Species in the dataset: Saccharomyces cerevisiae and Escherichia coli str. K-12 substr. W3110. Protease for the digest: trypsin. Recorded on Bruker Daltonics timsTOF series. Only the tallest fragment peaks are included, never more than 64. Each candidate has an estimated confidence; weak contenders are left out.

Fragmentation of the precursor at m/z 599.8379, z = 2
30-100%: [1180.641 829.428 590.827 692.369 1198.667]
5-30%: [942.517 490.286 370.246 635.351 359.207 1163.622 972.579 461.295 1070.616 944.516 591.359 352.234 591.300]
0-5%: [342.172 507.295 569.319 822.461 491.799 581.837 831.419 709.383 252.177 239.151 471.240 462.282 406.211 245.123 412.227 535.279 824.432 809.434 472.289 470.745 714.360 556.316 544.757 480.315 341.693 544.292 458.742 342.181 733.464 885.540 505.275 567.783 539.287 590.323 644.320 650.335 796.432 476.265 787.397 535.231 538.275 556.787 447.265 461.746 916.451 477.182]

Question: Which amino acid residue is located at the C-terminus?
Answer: Arginine, i.e. R.

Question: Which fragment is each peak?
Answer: 359.207 [y3], 472.289 [y4], 635.351 [y5], 692.369 [y6], 829.428 [y7], 942.517 [y8], 1070.616 [y9], 370.246 [b3], 507.295 [b4], 245.123 [y2-NH3], 342.181 [y3-NH3], 406.211 [y7-H2O++], 239.151 [b2-H2O], 352.234 [b3-H2O], 490.286 [b4-NH3], 709.383 [b6-H2O], 822.461 [b7-H2O], 412.227 [b7-NH3++], 590.827 [precursor-H2O++], 1198.667 [precursor]

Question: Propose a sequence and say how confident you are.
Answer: QKLHGYLPSR
Est. probability: 99%

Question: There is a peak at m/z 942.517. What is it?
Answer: The m/z 942.517 peak is y8, meaning the last 8 residues (LHGYLPSR), charge 1+.

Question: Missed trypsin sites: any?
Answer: Yes, 1; the enzyme did not cut after K2.

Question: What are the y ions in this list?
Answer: y3, y4, y5, y6, y7, y8 and y9.